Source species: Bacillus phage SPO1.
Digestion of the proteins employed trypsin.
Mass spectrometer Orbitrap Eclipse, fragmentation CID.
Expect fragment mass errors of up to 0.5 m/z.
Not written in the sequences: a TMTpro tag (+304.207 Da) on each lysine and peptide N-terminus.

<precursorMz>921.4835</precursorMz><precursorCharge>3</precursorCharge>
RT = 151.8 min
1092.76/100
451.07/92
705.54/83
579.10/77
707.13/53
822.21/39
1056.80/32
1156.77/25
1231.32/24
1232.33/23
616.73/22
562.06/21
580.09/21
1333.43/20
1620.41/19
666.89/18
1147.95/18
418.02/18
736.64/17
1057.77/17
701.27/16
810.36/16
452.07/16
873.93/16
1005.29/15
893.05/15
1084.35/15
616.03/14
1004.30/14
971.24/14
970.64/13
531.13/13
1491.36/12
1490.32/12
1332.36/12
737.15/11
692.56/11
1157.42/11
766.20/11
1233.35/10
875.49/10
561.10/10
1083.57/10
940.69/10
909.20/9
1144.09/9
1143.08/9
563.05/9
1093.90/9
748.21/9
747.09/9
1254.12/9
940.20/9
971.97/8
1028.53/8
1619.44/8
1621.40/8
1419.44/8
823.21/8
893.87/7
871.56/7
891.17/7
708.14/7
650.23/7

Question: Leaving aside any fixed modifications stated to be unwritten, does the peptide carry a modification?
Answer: Yes. To be listed: dioxidation on M15.

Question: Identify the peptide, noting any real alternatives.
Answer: ILSESGLNITSAESM[Dioxidation]ADGAQK, highly likely, 90%

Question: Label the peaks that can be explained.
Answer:
| m/z | ion |
|---|---|
| 418.02 | b1 |
| 451.07 | y1 |
| 452.07 | y1 isotope |
| 531.13 | b2 |
| 561.10 | y2-H2O |
| 562.06 | y2-NH3 |
| 563.05 | y2-NH3 isotope |
| 579.10 | y2 |
| 580.09 | y2 isotope |
| 650.23 | y3 |
| 666.89 | b10²⁺ |
| 701.27 | b11-H2O²⁺ |
| 707.13 | y4 |
| 708.14 | y4 isotope |
| 736.64 | b12-H2O²⁺ |
| 747.09 | b4 |
| 766.20 | y12²⁺ |
| 810.36 | b13²⁺ |
| 822.21 | y5 |
| 891.17 | b6 |
| 971.24 | b16²⁺ |
| 1004.30 | b7 |
| 1028.53 | b17²⁺ |
| 1056.80 | b18²⁺ |
| 1092.76 | b19²⁺ |
| 1419.44 | b11 |
| 1619.44 | b13 |